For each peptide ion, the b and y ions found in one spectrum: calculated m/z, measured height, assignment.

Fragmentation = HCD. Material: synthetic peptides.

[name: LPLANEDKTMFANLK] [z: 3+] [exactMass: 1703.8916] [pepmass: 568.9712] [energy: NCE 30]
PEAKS
147.1128 : 172 [y1]
211.1441 : 380 [b2]
260.1969 : 94 [y2]
324.2282 : 22 [b3]
374.2398 : 73 [y3]
445.2769 : 112 [y4]
476.7679 : 69 [y8^2+]
534.2813 : 104 [y9^2+]
592.3453 : 340 [y5]
598.8026 : 32 [y10^2+]
638.3508 : 28 [b6]
655.8241 : 274 [y11^2+]
691.3427 : 836 [y12^2+]
723.3858 : 348 [y6]
747.8847 : 985 [y13^2+]
753.3777 : 31 [b7]
796.4111 : 1000 [y14^2+]
824.4335 : 319 [y7]
881.4727 : 28 [b8]
952.5284 : 66 [y8]
1067.5554 : 79 [y9]
$$$$

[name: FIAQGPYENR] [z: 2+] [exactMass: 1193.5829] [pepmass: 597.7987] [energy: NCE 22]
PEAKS
175.1190 : 19 [y1]
261.1598 : 570 [b2]
289.1619 : 60 [y2]
332.1969 : 201 [b3]
339.6639 : 9 [y5^2+]
368.1747 : 18 [y6^2+]
418.2045 : 41 [y3]
432.2039 : 111 [y7^2+]
460.2554 : 175 [b4]
467.7225 : 421 [y8^2+]
517.2769 : 81 [b5]
524.2645 : 73 [y9^2+]
581.2678 : 17 [y4]
678.3206 : 290 [y5]
735.3420 : 875 [y6]
777.3930 : 9 [b7]
863.4006 : 320 [y7]
906.4356 : 16 [b8]
934.4377 : 1000 [y8]
1020.4785 : 6 [b9]
1047.5217 : 20 [y9]
$$$$

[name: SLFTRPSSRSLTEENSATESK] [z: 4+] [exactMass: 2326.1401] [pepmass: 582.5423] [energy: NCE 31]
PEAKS
147.1128 : 60 [y1]
201.1234 : 131 [b2]
234.1448 : 131 [y2]
268.1397 : 6 [y5^2+]
303.1739 : 5 [b5^2+]
311.6558 : 5 [y6^2+]
348.1918 : 7 [b3]
363.1874 : 20 [y3]
464.2351 : 111 [y4]
488.2598 : 6 [b13^3+]
516.7829 : 12 [b9^2+]
535.2722 : 73 [y5]
560.2989 : 9 [b10^2+]
598.2990 : 11 [b16^3+]
622.3043 : 59 [y6]
626.9766 : 11 [y17^3+]
660.6591 : 86 [y18^3+]
667.3647 : 10 [b12^2+]
698.6748 : 31 [b19^3+]
709.6819 : 1000 [y19^3+]
731.8860 : 85 [b13^2+]
736.3472 : 45 [y7]
747.3766 : 47 [y20^3+]
796.4073 : 120 [b14^2+]
853.4288 : 62 [b15^2+]
861.9106 : 20 [y16^2+]
865.3898 : 10 [y8]
896.9448 : 15 [b16^2+]
$$$$

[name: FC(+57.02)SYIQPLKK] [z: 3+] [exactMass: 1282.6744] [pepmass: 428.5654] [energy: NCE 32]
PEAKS
147.1128 : 134 [y1]
243.1759 : 84 [y4^2+]
275.2078 : 418 [y2]
308.1064 : 375 [b2]
363.7473 : 11 [y6^2+]
388.2918 : 146 [y3]
395.1384 : 293 [b3]
445.2789 : 19 [y7^2+]
485.3446 : 1000 [y4]
488.7949 : 36 [y8^2+]
558.2017 : 130 [b4]
568.8102 : 25 [y9^2+]
613.4032 : 56 [y5]
671.2858 : 33 [b5]
726.4872 : 122 [y6]
799.3444 : 3 [b6]
889.5505 : 45 [y7]
976.5826 : 22 [y8]
$$$$

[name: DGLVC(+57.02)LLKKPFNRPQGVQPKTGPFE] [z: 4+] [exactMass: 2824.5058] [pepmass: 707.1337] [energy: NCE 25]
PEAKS
148.0604 : 241 [y1]
173.0557 : 174 [b2]
286.1397 : 1000 [b3]
385.2082 : 165 [b4]
388.2029 : 77 [y7^2+]
392.1816 : 49 [y3]
449.2031 : 49 [y4]
550.2507 : 98 [y5]
600.3127 : 151 [y16^3+]
636.3627 : 521 [b11^2+]
643.0110 : 93 [y17^3+]
658.3229 : 92 [b6]
684.3788 : 111 [b18^3+]
685.7094 : 116 [y18^3+]
723.4040 : 95 [y19^3+]
761.0987 : 120 [y20^3+]
771.4069 : 75 [b7]
775.3985 : 361 [y7]
814.4423 : 325 [y21^3+]
851.4390 : 75 [y15^2+]
885.1597 : 69 [y23^3+]
899.9654 : 562 [y16^2+]
964.0129 : 105 [y17^2+]
1026.0646 : 75 [b18^2+]
1027.5969 : 116 [b9]
$$$$

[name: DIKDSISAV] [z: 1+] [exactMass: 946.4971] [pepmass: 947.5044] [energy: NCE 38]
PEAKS
189.1234 : 78 [y2]
229.1183 : 222 [b2]
357.2133 : 410 [b3]
472.2402 : 1000 [b4]
559.2722 : 585 [b5]
672.3563 : 82 [b6]
719.3934 : 72 [y7]
$$$$

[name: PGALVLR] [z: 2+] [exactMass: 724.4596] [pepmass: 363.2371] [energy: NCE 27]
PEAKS
155.0815 : 182 [b2]
175.1190 : 109 [y1]
226.1186 : 136 [b3]
288.2030 : 77 [y2]
339.2027 : 54 [b4]
387.2714 : 175 [y3]
438.2711 : 25 [b5]
500.3555 : 159 [y4]
551.3552 : 10 [b6]
571.3926 : 267 [y5]
628.4141 : 1000 [y6]
$$$$

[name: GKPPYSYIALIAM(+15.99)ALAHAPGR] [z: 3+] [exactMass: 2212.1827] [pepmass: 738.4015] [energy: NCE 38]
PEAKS
175.1190 : 555 [y1]
186.1237 : 375 [b2]
269.1483 : 453 [y5^2+]
283.1765 : 135 [b3]
304.6668 : 143 [y6^2+]
329.1932 : 966 [y3]
361.2088 : 78 [y7^2+]
400.2303 : 907 [y4]
505.7636 : 186 [y10^2+]
537.2892 : 954 [y5]
545.8002 : 210 [b10^2+]
608.3263 : 1000 [y6]
618.8477 : 120 [y12^2+]
654.3663 : 132 [y13^2+]
721.4104 : 672 [y7]
906.4720 : 416 [b8]
907.4871 : 188 [b17^2+]
939.4829 : 162 [y9]
1010.5200 : 257 [y10]
1090.5931 : 135 [b10]
1123.6041 : 141 [y11]
1236.6881 : 143 [y12]
1307.7252 : 162 [y13]
$$$$

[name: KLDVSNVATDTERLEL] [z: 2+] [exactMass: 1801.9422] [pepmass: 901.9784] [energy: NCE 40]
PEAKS
132.1019 : 118 [y1]
242.1863 : 194 [b2]
357.2133 : 430 [b3]
456.2816 : 143 [b4]
530.3297 : 313 [y4]
659.3723 : 132 [y5]
760.4199 : 1000 [y6]
976.4946 : 257 [y8]
1047.5317 : 718 [y9]
1146.6001 : 154 [y10]
1260.6431 : 176 [y11]
1347.6750 : 287 [y12]
$$$$

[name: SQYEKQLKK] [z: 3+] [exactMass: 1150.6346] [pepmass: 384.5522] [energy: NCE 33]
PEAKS
147.1128 : 1000 [y1]
216.0979 : 379 [b2]
275.2078 : 360 [y2]
322.7263 : 75 [y5^2+]
387.2476 : 95 [y6^2+]
388.2918 : 171 [y3]
468.7793 : 406 [y7^2+]
516.3504 : 249 [y4]
644.4454 : 394 [y5]
773.4880 : 184 [y6]
$$$$

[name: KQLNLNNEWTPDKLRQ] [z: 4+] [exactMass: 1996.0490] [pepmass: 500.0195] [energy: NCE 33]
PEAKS
147.0764 : 243 [y1]
208.6344 : 6 [y3^2+]
242.6475 : 46 [b4^2+]
252.8169 : 10 [y6^3+]
257.1608 : 87 [b2]
272.6819 : 67 [y4^2+]
286.4995 : 6 [y7^3+]
299.1896 : 8 [b5^2+]
303.1775 : 125 [y2]
330.1954 : 48 [y5^2+]
348.5259 : 6 [y8^3+]
370.2449 : 240 [b3]
378.7218 : 1000 [y6^2+]
413.2325 : 50 [b7^2+]
416.2616 : 170 [y3]
429.2456 : 719 [y7^2+]
477.7538 : 40 [b8^2+]
484.2878 : 372 [b4]
505.2634 : 37 [y12^3+]
522.2853 : 339 [y8^2+]
544.3566 : 200 [y4]
570.7935 : 19 [b9^2+]
586.8066 : 166 [y9^2+]
597.3719 : 239 [b5]
621.3173 : 8 [b10^2+]
643.8280 : 257 [y10^2+]
659.3835 : 92 [y5]
700.8495 : 105 [y11^2+]
711.4148 : 84 [b6]
756.4363 : 645 [y6]
791.4046 : 14 [b13^2+]
825.4577 : 32 [b7]
857.4839 : 147 [y7]
1043.5632 : 46 [y8]
$$$$

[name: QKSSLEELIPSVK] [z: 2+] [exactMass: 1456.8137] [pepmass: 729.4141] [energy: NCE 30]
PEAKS
147.1128 : 137 [y1]
246.1812 : 76 [y2]
257.1608 : 44 [b2]
333.2133 : 64 [y3]
344.1928 : 59 [b3]
430.2660 : 1000 [y4]
543.3501 : 95 [y5]
656.4341 : 61 [y6]
665.3848 : 73 [y12^2+]
673.3515 : 13 [b6]
785.4767 : 95 [y7]
914.5193 : 176 [y8]
1027.6034 : 72 [y9]
1028.5623 : 64 [b9]
1114.6354 : 93 [y10]
1201.6675 : 314 [y11]
$$$$

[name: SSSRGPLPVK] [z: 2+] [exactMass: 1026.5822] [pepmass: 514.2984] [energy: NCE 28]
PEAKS
147.1128 : 391 [y1]
175.0713 : 19 [b2]
246.1812 : 29 [y2]
343.1850 : 78 [b7^2+]
343.2340 : 469 [y3]
391.7114 : 499 [b8^2+]
418.2045 : 37 [b4]
441.2456 : 55 [b9^2+]
456.3181 : 11 [y4]
470.7823 : 17 [y9^2+]
475.2259 : 9 [b5]
553.3708 : 8 [y5]
572.2787 : 10 [b6]
610.3923 : 31 [y6]
685.3628 : 1000 [b7]
782.4155 : 15 [b8]
881.4839 : 542 [b9]
$$$$

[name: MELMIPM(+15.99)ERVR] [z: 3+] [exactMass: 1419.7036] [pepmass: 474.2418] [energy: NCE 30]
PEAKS
175.1190 : 129 [y1]
261.0904 : 568 [b2]
274.1874 : 16 [y2]
374.1744 : 146 [b3]
402.2133 : 445 [y6^2+]
430.2885 : 37 [y3]
458.7553 : 240 [y7^2+]
524.2755 : 485 [y8^2+]
580.8176 : 1000 [y9^2+]
645.3389 : 519 [y10^2+]
803.4193 : 125 [y6]
$$$$